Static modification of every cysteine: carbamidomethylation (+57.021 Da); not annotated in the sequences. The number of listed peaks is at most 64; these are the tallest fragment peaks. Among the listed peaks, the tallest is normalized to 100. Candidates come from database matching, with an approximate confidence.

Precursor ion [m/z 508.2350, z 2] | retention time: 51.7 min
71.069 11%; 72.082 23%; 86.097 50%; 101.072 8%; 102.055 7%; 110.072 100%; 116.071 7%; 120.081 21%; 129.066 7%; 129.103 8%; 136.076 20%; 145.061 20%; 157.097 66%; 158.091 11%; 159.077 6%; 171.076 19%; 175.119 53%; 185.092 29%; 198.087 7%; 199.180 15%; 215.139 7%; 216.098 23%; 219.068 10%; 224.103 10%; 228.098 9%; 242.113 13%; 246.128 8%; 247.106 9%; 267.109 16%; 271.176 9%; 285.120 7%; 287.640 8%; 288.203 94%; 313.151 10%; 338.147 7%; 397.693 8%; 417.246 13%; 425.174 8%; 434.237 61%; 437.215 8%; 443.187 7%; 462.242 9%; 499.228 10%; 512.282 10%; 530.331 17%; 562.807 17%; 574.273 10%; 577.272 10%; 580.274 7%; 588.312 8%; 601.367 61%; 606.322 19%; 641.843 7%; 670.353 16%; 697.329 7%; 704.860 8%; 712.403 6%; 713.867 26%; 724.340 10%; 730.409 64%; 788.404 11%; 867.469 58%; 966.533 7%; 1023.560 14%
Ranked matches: {"QYFDTWR": "highly likely"}
Mods: none | Error: -0.5 ppm | Share of listed intensity explained: 12% | Bond coverage: 4 of 6 | Organism: Drosophila melanogaster | Neutral mass: 1014.455 Da | Order not fixed by the main ion series: Q1-Y2, T5-W6
Assignments: 175.119: y1; 120.081: F immonium; 136.076: Y immonium; 158.091: y1-NH3; 499.228: precursor-H2O++; 577.272: y4; 724.340: y5; 462.242: y3; 101.072: a1

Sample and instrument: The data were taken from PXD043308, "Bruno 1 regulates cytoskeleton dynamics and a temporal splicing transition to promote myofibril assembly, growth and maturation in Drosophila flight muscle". Sampled organism(s): Drosophila melanogaster. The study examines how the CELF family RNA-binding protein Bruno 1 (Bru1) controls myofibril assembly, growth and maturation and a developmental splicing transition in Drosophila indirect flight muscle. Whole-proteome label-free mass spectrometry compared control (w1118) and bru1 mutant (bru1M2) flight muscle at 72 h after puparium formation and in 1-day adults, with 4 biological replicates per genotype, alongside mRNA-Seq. Conditions of this sample: material: flight muscle. Protein digestion was performed with trypsin. Instrument used: Q Exactive HF. Fragmentation used: HCD.